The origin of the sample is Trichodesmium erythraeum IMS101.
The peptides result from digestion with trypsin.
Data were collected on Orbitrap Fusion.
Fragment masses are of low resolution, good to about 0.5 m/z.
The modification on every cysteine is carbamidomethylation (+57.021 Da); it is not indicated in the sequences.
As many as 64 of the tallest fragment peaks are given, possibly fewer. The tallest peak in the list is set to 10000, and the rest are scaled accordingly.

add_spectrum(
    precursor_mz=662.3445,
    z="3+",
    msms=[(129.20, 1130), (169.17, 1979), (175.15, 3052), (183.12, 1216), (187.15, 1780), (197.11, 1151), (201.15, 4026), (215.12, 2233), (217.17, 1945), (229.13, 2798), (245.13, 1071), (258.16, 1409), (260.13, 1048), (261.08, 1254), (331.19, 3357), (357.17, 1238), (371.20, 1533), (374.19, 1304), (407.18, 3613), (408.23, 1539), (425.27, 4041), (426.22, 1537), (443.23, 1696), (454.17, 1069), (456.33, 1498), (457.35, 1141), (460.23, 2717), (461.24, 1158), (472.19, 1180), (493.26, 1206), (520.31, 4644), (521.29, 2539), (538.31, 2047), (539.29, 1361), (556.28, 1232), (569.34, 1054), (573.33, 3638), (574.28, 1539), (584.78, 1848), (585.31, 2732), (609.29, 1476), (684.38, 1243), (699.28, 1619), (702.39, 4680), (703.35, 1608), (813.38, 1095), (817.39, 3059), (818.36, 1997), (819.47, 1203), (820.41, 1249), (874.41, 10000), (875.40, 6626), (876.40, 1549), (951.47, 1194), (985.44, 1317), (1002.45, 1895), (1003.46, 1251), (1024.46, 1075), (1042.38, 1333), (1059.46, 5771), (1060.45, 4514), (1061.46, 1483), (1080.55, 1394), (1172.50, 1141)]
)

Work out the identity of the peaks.
y1 (175.15); y3 (331.19); y4 (460.23); y5 (573.33); y6 (702.39); y7 (817.39); y8 (874.41); y9 (1002.45); y10 (1059.46); y11 (1172.50); b2 (229.13); b4 (443.23); b8 (813.38); b8^2 (407.18); b12^2 (585.31); y6-H2O (684.38); y9-NH3 (985.44); b4-H2O (425.27); b5-H2O (538.31); b6-H2O (609.29); a2 (201.15); b5 or b11^2 (556.28); b4-H2O isotope (426.22); y4 isotope (461.24); y5 isotope (574.28); y6 isotope (703.35); y7 isotope (818.36); y8 isotope (875.40); y9 isotope (1003.46); y10 isotope (1060.45)

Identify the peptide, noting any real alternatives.
- EVITLAADLGQGDELEGVR (prob. 0.99)